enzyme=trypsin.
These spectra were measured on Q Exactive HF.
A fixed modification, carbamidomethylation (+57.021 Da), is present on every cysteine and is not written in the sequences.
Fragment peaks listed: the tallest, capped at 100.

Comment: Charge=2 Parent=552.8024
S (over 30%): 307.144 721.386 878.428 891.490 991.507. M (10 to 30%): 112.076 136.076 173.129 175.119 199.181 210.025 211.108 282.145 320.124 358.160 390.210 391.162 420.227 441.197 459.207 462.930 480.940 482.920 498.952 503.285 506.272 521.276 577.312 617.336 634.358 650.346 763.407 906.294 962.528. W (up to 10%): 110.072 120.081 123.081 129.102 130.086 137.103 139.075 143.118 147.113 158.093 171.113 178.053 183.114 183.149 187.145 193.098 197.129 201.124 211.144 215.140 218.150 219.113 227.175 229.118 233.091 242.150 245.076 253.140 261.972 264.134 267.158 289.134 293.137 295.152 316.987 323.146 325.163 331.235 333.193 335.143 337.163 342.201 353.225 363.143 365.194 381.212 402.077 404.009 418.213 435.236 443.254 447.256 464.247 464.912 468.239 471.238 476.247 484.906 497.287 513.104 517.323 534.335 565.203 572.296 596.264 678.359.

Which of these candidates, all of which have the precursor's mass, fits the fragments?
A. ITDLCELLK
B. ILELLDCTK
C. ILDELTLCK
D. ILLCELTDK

C, namely ILDELTLCK. How many b and y ions does each candidate match? 4 for A, 4 for B, 11 for C and 4 for D.

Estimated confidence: 99%
Ions assigned: 129.10 is y1-H2O; 130.09 is y1-NH3; 147.11 is y1; 199.18 is a2; 227.18 is b2; 289.13 is y2-H2O; 307.14 is y2; 342.20 is b3; 358.16 is int LDE; 420.23 is y3; 459.21 is int DELT; 471.24 is b4; 521.28 is y4; 617.34 is y5-NH3; 634.36 is y5; 763.41 is y6; 878.43 is y7; 991.51 is y8